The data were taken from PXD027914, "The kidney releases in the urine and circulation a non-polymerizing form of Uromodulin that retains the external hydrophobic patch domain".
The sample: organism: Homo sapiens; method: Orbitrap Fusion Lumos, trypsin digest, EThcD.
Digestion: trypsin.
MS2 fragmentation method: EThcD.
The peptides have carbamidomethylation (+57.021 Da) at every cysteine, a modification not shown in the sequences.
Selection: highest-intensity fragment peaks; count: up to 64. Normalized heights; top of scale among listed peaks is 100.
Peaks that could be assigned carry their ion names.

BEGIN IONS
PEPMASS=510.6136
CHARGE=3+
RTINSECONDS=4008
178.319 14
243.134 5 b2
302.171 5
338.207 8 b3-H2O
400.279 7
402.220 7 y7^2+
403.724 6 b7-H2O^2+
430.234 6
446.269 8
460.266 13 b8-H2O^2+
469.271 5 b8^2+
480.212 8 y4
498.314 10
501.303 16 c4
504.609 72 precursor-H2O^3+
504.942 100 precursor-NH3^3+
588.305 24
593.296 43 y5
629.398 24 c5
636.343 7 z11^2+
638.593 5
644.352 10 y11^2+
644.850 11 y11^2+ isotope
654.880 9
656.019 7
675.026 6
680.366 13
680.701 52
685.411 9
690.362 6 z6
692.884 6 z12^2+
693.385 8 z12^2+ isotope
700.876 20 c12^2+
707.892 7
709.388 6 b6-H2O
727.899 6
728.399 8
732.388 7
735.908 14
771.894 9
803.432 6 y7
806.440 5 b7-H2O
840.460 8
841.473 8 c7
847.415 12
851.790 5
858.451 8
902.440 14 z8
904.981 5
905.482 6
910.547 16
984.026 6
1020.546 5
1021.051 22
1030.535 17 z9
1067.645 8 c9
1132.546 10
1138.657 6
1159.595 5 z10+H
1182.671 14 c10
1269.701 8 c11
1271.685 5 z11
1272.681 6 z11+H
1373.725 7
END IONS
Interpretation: EILQKDPIIDSMK
Confidence: 99%
Elemental formula: C67H116N16O22S; Intensity explained: 58%; Backbone bonds with an ion: 11 of 12; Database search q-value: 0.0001; Precursor neutral mass: 1528.819 Da